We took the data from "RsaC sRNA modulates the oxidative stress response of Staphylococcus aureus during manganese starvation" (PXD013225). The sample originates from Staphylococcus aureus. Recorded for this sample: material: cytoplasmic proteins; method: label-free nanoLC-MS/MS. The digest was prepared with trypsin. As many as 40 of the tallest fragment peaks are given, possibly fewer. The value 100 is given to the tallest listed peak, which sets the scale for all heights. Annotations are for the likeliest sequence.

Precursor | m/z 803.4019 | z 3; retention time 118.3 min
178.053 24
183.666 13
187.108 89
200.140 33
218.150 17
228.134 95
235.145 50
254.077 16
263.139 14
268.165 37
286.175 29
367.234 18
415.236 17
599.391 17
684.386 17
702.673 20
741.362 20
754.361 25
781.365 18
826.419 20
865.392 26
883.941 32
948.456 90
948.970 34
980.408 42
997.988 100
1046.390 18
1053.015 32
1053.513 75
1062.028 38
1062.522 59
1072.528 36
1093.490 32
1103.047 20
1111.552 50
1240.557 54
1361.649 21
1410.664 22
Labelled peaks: 187.108 [b2], 200.140 [y2-H2O], 218.150 [y2], 228.134 [int. VQ], 268.165 [b3-H2O], 286.175 [b3], 781.365 [y7], 826.419 [y14(2+)], 865.392 [y8-NH3], 883.941 [y15(2+)], 948.456 [y16(2+)], 997.988 [y17(2+)], 1053.015 [y18-H2O(2+)], 1053.513 [y18-NH3(2+)], 1062.028 [y18(2+)], 1062.522 [y18(2+) isotope], 1103.047 [y19-NH3(2+)], 1111.552 [y19(2+)]
Assignment: SVVQVEDNIEREKTTEFGEAK (0.90)
Mods: none
Formula: C102H166N28O39
Matched intensity: 63%
Backbone bonds with an ion: 8 of 20
Protein match: Protein translocase subunit SecA 1 (secA1, Q99VM2)
Position in protein: 781-801
Neutral mass: 2407.184 Da
Order taken from the database: S1-V2, N8-T14, T15-E19, A20-K21